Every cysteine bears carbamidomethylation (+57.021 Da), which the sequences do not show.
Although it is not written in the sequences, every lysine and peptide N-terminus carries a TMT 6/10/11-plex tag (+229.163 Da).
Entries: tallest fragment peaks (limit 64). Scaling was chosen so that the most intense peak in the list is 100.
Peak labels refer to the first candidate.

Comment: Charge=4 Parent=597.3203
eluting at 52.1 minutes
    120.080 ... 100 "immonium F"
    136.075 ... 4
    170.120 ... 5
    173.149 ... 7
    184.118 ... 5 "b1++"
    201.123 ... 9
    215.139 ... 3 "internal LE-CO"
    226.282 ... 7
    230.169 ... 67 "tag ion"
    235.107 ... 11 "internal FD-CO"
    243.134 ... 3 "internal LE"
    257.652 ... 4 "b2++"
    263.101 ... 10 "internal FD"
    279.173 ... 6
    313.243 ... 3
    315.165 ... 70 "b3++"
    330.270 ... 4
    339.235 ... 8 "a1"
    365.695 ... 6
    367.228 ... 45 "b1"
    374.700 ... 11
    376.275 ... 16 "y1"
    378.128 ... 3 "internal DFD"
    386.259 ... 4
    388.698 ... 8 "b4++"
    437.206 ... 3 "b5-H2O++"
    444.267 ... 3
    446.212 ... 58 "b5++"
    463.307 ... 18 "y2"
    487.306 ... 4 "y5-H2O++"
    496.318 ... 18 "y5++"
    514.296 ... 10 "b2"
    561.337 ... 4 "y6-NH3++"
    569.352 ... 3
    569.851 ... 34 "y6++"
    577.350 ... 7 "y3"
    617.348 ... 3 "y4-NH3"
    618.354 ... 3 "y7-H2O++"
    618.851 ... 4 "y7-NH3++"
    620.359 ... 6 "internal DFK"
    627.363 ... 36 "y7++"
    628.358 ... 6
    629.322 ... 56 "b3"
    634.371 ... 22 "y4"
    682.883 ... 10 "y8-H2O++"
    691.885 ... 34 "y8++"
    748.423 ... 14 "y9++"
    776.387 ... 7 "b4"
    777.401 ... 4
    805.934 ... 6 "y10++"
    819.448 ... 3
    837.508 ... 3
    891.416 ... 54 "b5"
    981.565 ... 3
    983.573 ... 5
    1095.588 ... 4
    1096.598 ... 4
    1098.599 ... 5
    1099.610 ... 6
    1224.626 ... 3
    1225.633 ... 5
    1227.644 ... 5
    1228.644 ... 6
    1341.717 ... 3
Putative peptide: HFDFDLEDFKGNSK (99%)
Chemical formula: C101[13C]12H167N22[15N]3O31
Monoisotopic mass: 2385.2573 Da
Share of listed intensity explained: 85%
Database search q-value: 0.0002
Protein: Nipped-B-like protein (NIPBL, Q6KC79)
Position in protein: 2153-2166

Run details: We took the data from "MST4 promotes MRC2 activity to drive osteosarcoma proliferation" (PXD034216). Biological source: Homo sapiens. The sample: strain: SaOS-2; material: osteosarcoma cells; tmt mix: MST4 overexpression and empty vector control, three replicates each. Proteolysis: trypsin. Measured on Orbitrap Fusion (HCD).